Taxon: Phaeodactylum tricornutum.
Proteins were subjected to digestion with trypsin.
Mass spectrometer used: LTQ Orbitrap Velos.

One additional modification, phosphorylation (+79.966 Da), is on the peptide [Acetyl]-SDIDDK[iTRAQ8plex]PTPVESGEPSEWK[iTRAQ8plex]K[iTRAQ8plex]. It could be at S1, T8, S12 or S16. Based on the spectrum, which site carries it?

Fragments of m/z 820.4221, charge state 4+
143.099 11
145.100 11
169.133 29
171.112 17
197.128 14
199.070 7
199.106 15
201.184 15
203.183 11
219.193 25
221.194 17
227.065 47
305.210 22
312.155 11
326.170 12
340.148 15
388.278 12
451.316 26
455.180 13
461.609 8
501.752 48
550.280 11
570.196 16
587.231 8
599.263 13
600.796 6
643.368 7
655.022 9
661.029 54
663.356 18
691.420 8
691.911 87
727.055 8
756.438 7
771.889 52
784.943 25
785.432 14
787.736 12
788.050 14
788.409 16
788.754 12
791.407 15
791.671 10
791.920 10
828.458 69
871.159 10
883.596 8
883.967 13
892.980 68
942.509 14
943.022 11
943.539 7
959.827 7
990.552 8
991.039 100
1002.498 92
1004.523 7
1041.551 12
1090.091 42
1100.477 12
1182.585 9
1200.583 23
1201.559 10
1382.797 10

It sits on S1: [Acetyl]-S[Phospho]DIDDK[iTRAQ8plex]PTPVESGEPSEWK[iTRAQ8plex]K[iTRAQ8plex]. b7++ at 599.263, y14++ at 1090.091 and b6 at 1100.477 can be matched with the modification on S1, but not with it on T8. When tested against y9++ at 828.458, y10++ at 892.980 and y12++ at 991.039, the placement at S1 holds and the placement at S12 does not. Ion(s) y6++ at 691.911, y9++ at 828.458 and y12++ at 991.039: match for S1, no match for S16.

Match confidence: 0.99
Fragment matches: 451.316 y1, 1382.797 y6, 691.911 y6++, 461.609 y6+++, 756.438 y7++, 784.943 y8++, 828.458 y9++, 892.980 y10++, 942.509 y11++, 991.039 y12++, 661.029 y12+++, 1041.551 y13++, 1090.091 y14++, 727.055 y14+++, 871.159 y15+++, 1100.477 b6, 599.263 b7++, 883.967 y10-H2O++, 227.065 b2-H3PO4, 340.148 b3-H3PO4, 455.180 b4-H3PO4, 570.196 b5-H3PO4, 1002.498 b6-H3PO4, 501.752 b6-H3PO4++, 550.280 b7-H3PO4++, 1200.583 b8-H3PO4, 600.796 b8-H3PO4++, 169.133 int PV-CO, 171.112 int PT-CO, 197.128 int PV, 199.106 int PT, 326.170 int PVE, 663.356 int DDK[iTRAQ8plex], 305.210 cleaved tag